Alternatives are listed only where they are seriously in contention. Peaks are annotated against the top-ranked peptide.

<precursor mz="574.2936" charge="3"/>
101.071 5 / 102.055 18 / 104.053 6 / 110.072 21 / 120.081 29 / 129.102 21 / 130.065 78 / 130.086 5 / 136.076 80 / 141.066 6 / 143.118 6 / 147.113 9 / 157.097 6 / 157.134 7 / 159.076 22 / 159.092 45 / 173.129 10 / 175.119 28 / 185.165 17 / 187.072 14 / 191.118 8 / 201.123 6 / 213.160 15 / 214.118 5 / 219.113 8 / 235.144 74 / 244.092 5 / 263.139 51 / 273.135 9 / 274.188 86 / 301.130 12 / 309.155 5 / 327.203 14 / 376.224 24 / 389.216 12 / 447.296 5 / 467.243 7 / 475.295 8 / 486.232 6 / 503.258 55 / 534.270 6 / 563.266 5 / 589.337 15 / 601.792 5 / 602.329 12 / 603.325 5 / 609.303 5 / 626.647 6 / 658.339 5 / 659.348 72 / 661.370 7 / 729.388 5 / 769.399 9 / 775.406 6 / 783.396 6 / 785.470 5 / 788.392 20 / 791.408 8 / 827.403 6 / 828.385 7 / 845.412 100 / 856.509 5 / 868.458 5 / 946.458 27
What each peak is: 102.055 Imm-E, 129.102 int GV-CO, 136.076 Imm-Y, 141.066 int TG-H2O, 157.097 int GV, 159.076 int TG, 159.092 Imm-W, 175.119 y1, 185.165 int VL-CO, 187.072 int GE, 213.160 int VL, 214.118 int VN, 235.144 a2, 244.092 int GEG, 263.139 b2, 273.135 int NW-CO, 274.188 y2, 301.130 int NW, 327.203 int LVN, 376.224 b3, 389.216 y3, 447.296 a4, 475.295 b4, 486.232 y4-NH3, 503.258 y4, 589.337 b5, 602.329 y5, 659.348 y6, 788.392 y7, 827.403 y8-H2O, 828.385 y8-NH3, 845.412 y8, 946.458 y9
Top candidate: YVLVNWTGEGVNDVR
ID confidence: very strong, 99%
Error: +0.5 ppm
Share of listed intensity explained: 75%
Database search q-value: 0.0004
Species: Gallus gallus

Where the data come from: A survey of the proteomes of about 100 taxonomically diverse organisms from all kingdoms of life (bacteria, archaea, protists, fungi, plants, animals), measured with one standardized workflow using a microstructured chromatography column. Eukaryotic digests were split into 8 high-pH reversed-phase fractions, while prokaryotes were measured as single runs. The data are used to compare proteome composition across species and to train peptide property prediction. The sample: organism: Gallus gallus; fraction: high-pH fraction 7. Protease used: trypsin. MS instrument: Q Exactive | fragmentation: HCD.